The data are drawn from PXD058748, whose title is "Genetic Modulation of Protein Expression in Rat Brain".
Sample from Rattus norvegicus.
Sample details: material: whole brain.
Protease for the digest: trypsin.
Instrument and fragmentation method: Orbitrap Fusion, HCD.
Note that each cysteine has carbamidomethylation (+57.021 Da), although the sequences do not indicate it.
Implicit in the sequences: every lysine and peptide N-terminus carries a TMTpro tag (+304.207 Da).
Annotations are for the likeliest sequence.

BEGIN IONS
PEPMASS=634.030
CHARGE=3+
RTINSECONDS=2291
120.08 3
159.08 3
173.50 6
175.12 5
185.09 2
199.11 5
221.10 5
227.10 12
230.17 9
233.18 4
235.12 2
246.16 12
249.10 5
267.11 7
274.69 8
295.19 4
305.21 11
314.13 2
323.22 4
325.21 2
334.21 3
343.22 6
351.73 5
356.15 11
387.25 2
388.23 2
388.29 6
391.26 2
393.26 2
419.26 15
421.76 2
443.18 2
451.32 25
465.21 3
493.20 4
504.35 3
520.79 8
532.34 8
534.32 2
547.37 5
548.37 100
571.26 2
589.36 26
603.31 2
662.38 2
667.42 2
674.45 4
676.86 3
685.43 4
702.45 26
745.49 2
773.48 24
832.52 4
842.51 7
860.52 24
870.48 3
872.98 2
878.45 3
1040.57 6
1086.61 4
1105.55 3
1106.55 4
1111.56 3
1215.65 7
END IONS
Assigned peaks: [(451.32, "y1 +K"), (548.37, "y2 +P"), (274.69, "y2^2+"), (685.43, "y3 +H"), (343.22, "y3^2+"), (1040.57, "y6 +PEE"), (520.79, "y6^2+"), (419.26, "b1 +N"), (532.34, "b2 +L"), (589.36, "b3 +G"), (702.45, "b4 +L"), (773.48, "b5 +A"), (860.52, "b6 +S"), (1086.61, "b8 +PE"), (1215.65, "b9 +E"), (676.86, "b10^2+ +H"), (667.42, "y3-H2O"), (842.51, "b6-H2O"), (391.26, "a1"), (504.35, "a2"), (674.45, "a4"), (745.49, "a5"), (832.52, "a6"), (159.08, "internal AS"), (185.09, "internal SP"), (199.11, "internal PE-CO"), (227.10, "internal PE"), (235.12, "internal HP"), (249.10, "internal EH-H2O"), (267.11, "internal EH"), (314.13, "internal SPE"), (356.15, "internal PEE"), (443.18, "internal SPEE"), (493.20, "internal PEEH"), (305.21, "tag ion")]
Potential peptides:
  NLGLASPEEHPK [99%]
Mods: only the fixed ones
Elemental formula: C72[13C]14H140N18[15N]4O25
Calculated mass: 1899.0711 Da
Share of listed intensity explained: 78%
Protein: Protein PALS1 (Pals1, B4F7E7)
Position in protein: 20-31
Measured neutral mass: 1899.068 Da